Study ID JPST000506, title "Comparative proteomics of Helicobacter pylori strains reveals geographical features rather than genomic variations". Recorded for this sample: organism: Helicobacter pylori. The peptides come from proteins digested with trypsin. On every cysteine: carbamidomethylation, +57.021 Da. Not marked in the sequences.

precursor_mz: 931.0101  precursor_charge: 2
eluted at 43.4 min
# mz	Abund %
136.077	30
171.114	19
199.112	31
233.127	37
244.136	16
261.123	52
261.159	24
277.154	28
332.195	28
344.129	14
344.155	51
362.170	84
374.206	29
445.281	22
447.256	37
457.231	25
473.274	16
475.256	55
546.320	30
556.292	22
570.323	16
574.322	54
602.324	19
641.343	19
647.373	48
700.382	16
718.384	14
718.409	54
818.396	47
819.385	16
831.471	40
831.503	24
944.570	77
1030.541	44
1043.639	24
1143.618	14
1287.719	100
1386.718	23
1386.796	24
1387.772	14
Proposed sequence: TPYLVEDVIIATTLANK (prob. 0.99)
Modifications: none | Monoisotopic mass: 1860.0244 Da | Precursor mass error: -10.1 ppm | Intensity explained: 78% | Cleavages seen: 12 of 16 | Order not fixed by the main ion series: T1-Y3, E6-D7, N16-K17
Interpreted peaks: 136.077 (Y immonium), 171.114 (a2), 233.127 (int. PY-CO), 261.123 (int. PY), 261.159 (y2), 277.154 (int. YL), 332.195 (y3), 344.155 (b3-H2O), 362.170 (b3), 374.206 (int. PYL), 445.281 (y4), 457.231 (int. LVED), 473.274 (int. PYLV), 475.256 (b4), 546.320 (y5), 574.322 (b5), 647.373 (y6), 718.409 (y7), 818.396 (b7), 831.503 (y8), 944.570 (y9), 1030.541 (b9), 1043.639 (y10), 1143.618 (b10), 1287.719 (y12), 1386.796 (y13)